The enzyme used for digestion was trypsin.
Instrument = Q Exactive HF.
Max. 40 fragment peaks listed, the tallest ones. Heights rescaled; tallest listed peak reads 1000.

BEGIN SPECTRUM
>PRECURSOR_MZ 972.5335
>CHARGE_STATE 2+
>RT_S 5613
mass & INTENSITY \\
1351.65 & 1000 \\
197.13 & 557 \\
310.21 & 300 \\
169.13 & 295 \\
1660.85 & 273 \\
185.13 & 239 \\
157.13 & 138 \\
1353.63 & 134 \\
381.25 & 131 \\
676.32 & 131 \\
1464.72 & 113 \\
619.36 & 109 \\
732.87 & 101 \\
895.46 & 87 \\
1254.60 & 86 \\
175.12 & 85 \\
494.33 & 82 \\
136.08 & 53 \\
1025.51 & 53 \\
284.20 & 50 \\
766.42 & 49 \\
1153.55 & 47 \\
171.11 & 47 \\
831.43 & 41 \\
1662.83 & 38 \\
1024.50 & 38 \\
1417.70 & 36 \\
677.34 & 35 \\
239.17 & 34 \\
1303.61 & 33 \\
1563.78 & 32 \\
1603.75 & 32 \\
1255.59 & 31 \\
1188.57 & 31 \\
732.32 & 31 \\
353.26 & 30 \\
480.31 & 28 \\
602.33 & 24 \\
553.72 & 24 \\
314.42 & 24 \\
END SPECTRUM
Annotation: 175.12 y1; 619.36 y5; 766.42 y6; 895.46 y7; 1024.50 y8; 1153.55 y9; 1254.60 y10; 1351.65 y11; 676.32 y11++; 1464.72 y12; 732.87 y12++; 1563.78 y13; 1660.85 y14; 185.13 b2; 284.20 b3; 381.25 b4; 480.31 b5; 602.33 y5-NH3; 157.13 a2; 353.26 a4; 169.13 internal VP-CO; 197.13 internal VP; 310.21 internal LVP; 136.08 Imm-Y
Candidates, best first:
- ALVPVLPTEEEFPYAIR	high, 90%
Modified residues: none
Monoisotopic mass: 1943.0404 Da
Precursor mass error: +6.2 ppm
Intensity explained: 85%
Bonds covered: 12 of 16
Order not fixed by the main ion series: A1-L2, P13-I16